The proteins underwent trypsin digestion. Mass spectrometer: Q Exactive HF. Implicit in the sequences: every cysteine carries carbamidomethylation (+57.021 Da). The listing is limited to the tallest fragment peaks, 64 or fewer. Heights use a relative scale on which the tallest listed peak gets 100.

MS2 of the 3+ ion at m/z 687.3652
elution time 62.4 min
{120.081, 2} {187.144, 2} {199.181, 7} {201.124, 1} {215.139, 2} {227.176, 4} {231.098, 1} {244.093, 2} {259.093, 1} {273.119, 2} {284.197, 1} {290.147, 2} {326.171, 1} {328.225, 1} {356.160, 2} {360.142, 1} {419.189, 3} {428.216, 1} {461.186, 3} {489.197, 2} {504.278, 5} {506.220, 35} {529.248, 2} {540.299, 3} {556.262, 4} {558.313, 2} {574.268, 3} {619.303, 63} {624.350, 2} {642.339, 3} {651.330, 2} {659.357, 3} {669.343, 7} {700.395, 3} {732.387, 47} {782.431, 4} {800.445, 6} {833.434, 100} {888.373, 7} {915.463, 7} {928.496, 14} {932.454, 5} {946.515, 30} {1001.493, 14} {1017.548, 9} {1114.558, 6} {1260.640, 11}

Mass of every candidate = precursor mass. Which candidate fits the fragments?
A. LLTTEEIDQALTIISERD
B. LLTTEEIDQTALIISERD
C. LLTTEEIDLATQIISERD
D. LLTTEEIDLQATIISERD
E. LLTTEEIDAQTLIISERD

Chosen: A (LLTTEEIDQALTIISERD). The b and y ion matches total 15 for A, 12 for B, 11 for C, 12 for D and 13 for E.

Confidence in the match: 99%
Fragment assignments: 290.15: y2, 419.19: y3, 506.22: y4, 619.30: y5, 732.39: y6, 833.43: y7, 946.52: y8, 1017.55: y9, 1260.64: y11, 227.18: b2, 328.23: b3, 558.31: b5, 800.45: b7, 915.46: b8, 1114.56: b10, 273.12: y2-NH3, 489.20: y4-NH3, 928.50: y8-H2O, 540.30: b5-H2O, 669.34: b6-H2O, 782.43: b7-H2O, 199.18: a2, 187.14: internal-LT-CO, 201.12: internal-IS, 215.14: internal-LT, 231.10: internal-TE, 244.09: internal-DQ, 259.09: internal-EE, 360.14: internal-TEE, 428.22: internal-IDQA, 461.19: internal-TTEE